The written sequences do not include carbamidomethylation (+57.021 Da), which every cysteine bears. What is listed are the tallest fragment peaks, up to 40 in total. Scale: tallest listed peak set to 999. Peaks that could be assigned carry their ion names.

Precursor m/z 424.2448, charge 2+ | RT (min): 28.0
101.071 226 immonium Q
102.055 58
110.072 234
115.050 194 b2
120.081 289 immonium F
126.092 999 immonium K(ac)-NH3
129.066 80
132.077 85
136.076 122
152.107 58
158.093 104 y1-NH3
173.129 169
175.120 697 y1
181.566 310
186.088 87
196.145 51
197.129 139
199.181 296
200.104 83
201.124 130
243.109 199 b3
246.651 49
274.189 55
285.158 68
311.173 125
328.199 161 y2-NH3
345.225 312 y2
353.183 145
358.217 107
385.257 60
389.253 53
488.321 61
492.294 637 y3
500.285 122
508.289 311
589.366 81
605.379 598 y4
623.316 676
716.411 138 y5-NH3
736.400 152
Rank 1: GGQLFK[Acetyl]R
Confidence in the match: 99%
PTMs: acetylation on K6; Elemental formula: C38H62N12O10; Monoisotopic mass: 846.4712 Da; Precursor mass error: +4.5 ppm; Cleavages seen: 5 of 6; Species: Saccharomyces cerevisiae; Neutral mass: 846.475 Da; Order not shown by the fragments: none

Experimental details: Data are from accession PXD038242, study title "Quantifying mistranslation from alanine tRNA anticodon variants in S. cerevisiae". The sample was taken from Saccharomyces cerevisiae. Protease: trypsin. Fragmentation: HCD; instrument: Orbitrap Eclipse.